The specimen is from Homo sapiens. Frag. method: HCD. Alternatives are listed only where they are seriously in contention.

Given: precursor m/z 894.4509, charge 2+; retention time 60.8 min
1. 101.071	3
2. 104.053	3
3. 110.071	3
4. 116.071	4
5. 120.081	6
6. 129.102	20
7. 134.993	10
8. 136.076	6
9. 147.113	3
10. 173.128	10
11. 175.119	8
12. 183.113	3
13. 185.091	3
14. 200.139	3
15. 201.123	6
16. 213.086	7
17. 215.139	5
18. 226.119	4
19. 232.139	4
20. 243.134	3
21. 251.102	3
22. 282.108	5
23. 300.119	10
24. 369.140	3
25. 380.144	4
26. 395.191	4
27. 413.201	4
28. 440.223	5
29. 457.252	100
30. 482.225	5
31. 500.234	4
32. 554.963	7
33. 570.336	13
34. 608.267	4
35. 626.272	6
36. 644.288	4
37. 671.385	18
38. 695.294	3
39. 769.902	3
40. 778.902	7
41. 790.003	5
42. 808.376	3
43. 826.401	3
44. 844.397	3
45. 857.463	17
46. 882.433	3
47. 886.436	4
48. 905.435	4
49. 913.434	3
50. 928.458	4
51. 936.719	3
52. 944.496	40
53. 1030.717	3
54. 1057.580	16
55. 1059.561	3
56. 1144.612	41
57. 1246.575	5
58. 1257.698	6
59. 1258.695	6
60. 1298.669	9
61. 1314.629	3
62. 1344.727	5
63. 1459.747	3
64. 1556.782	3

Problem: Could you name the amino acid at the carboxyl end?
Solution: The residue is arginine (R).

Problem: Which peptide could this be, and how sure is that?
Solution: GSSPDSLSLSWTIPQGR
Assignment confidence: firm

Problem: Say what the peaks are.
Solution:
101.071,imm. Q
173.128,internal SL-CO
175.119,y1
183.113,internal SL-H2O
185.091,internal SP
201.123,internal SL
213.086,internal PD
215.139,internal TI
226.119,internal PQ
232.139,y2
282.108,internal SPD-H2O
300.119,internal SPD
413.201,internal PDSL
440.223,y4-NH3
457.252,y4
500.234,internal PDSLS
570.336,y5
644.288,b7
671.385,y6
769.902,y14-H2O++
778.902,y14++
826.401,b9-H2O
844.397,b9
857.463,y7
913.434,b10-H2O
944.496,y8
1057.580,y9
1144.612,y10
1257.698,y11
1258.695,y11 isotope
1344.727,y12
1459.747,y13